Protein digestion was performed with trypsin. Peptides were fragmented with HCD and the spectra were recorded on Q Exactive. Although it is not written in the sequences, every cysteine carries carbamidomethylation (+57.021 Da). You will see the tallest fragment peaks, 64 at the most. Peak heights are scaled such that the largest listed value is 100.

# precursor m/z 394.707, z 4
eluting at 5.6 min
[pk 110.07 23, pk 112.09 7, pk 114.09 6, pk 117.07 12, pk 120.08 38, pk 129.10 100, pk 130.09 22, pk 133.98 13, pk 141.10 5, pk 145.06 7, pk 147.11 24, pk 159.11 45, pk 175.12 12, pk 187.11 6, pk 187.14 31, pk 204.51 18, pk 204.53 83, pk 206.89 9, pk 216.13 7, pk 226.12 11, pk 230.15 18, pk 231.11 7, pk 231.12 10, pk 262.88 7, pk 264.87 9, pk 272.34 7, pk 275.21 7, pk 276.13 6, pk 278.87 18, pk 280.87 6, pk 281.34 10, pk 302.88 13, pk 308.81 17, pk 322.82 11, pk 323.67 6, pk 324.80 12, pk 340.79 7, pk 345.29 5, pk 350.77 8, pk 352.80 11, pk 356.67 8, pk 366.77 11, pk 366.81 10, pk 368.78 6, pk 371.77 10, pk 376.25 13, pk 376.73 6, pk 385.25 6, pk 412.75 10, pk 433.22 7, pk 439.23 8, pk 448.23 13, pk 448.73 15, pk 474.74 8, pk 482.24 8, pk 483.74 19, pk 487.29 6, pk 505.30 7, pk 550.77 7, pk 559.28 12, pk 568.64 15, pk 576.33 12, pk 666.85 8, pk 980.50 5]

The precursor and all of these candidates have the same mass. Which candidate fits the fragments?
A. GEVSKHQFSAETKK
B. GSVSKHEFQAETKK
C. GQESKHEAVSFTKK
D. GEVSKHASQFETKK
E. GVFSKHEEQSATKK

B, that is, GSVSKHEFQAETKK. b and y ions matched to peaks: 5 for A, 9 for B, 5 for C, 4 for D and 3 for E.

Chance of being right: 0.99
Matched peaks: 110.07 -> imm. H, 117.07 -> a2, 120.08 -> imm. F, 129.10 -> y1-H2O, 130.09 -> y1-NH3, 145.06 -> b2, 147.11 -> y1, 216.13 -> a3, 226.12 -> b3-H2O, 275.21 -> y2, 376.25 -> y3, 482.24 -> y8-NH3(2+), 487.29 -> y4-H2O, 505.30 -> y4, 550.77 -> y9-NH3(2+), 559.28 -> y9(2+), 576.33 -> y5, 666.85 -> y11(2+), 980.50 -> y8